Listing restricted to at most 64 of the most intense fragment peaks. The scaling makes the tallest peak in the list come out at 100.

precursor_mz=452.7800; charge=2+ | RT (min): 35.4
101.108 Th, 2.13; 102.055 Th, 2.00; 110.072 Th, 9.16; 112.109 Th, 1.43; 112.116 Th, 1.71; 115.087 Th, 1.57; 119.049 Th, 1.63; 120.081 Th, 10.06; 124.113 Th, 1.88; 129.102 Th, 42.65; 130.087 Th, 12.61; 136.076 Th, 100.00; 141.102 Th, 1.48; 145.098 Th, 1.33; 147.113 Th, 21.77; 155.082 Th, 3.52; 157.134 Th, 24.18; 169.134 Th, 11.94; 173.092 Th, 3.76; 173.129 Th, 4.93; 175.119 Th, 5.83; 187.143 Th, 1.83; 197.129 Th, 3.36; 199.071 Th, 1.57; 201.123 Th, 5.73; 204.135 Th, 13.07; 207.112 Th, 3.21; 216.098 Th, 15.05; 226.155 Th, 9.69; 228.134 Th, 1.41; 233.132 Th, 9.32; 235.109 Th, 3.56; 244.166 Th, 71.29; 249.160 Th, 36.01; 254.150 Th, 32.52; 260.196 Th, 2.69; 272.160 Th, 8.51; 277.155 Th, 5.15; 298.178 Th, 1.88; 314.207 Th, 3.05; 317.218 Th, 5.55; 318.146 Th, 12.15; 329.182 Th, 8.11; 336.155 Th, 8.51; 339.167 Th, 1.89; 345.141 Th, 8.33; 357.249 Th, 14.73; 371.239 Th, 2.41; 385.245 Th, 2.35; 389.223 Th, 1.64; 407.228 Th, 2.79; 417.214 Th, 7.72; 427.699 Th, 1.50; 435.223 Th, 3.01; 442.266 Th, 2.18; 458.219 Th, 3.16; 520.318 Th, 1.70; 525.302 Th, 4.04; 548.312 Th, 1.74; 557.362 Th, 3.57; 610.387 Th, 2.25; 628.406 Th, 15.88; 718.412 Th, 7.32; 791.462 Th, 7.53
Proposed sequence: IYATVLPK
P(correct): 99%
Competing matches: nothing close
PTMs: none
Formula: C44H73N9O11
Monoisotopic mass: 903.5430 Da
Precursor mass error: +2.8 ppm
Intensity explained: 71%
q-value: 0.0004
Ions assigned:
101.108 Th, 2.13 = Imm-K; 102.055 Th, 2.00 = ?; 110.072 Th, 9.16 = ?; 112.109 Th, 1.43 = ?; 112.116 Th, 1.71 = ?; 115.087 Th, 1.57 = ?; 119.049 Th, 1.63 = ?; 120.081 Th, 10.06 = ?; 124.113 Th, 1.88 = ?; 129.102 Th, 42.65 = y(1)-H2O; 130.087 Th, 12.61 = y(1)-NH3; 136.076 Th, 100.00 = Imm-Y; 141.102 Th, 1.48 = ?; 145.098 Th, 1.33 = int(AT-CO); 147.113 Th, 21.77 = y(1); 155.082 Th, 3.52 = int(AT-H2O); 157.134 Th, 24.18 = ?; 169.134 Th, 11.94 = ?; 173.092 Th, 3.76 = int(AT); 173.129 Th, 4.93 = int(TV-CO); 175.119 Th, 5.83 = ?; 187.143 Th, 1.83 = ?; 197.129 Th, 3.36 = ?; 199.071 Th, 1.57 = ?; 201.123 Th, 5.73 = int(TV); 204.135 Th, 13.07 = ?; 207.112 Th, 3.21 = int(YA-CO); 216.098 Th, 15.05 = ?; 226.155 Th, 9.69 = y(2)-H2O; 228.134 Th, 1.41 = ?; 233.132 Th, 9.32 = ?; 235.109 Th, 3.56 = int(YA); 244.166 Th, 71.29 = y(2); 249.160 Th, 36.01 = a(2); 254.150 Th, 32.52 = int(ATV-H2O); 260.196 Th, 2.69 = ?; 272.160 Th, 8.51 = int(ATV); 277.155 Th, 5.15 = b(2); 298.178 Th, 1.88 = ?; 314.207 Th, 3.05 = int(TVL); 317.218 Th, 5.55 = ?; 318.146 Th, 12.15 = int(YAT-H2O); 329.182 Th, 8.11 = ?; 336.155 Th, 8.51 = int(YAT); 339.167 Th, 1.89 = ?; 345.141 Th, 8.33 = ?; 357.249 Th, 14.73 = y(3); 371.239 Th, 2.41 = ?; 385.245 Th, 2.35 = int(ATVL); 389.223 Th, 1.64 = ?; 407.228 Th, 2.79 = ?; 417.214 Th, 7.72 = ?; 427.699 Th, 1.50 = ?; 435.223 Th, 3.01 = int(YATV); 442.266 Th, 2.18 = ?; 458.219 Th, 3.16 = ?; 520.318 Th, 1.70 = ?; 525.302 Th, 4.04 = ?; 548.312 Th, 1.74 = b(5); 557.362 Th, 3.57 = y(5); 610.387 Th, 2.25 = y(6)-H2O; 628.406 Th, 15.88 = y(6); 718.412 Th, 7.32 = ?; 791.462 Th, 7.53 = y(7)

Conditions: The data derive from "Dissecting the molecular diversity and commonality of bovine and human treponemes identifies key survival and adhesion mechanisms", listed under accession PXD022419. Recorded for this sample: organism: Treponema pedis; material: cell pellet. Digestion was done with trypsin. Run on Q Exactive.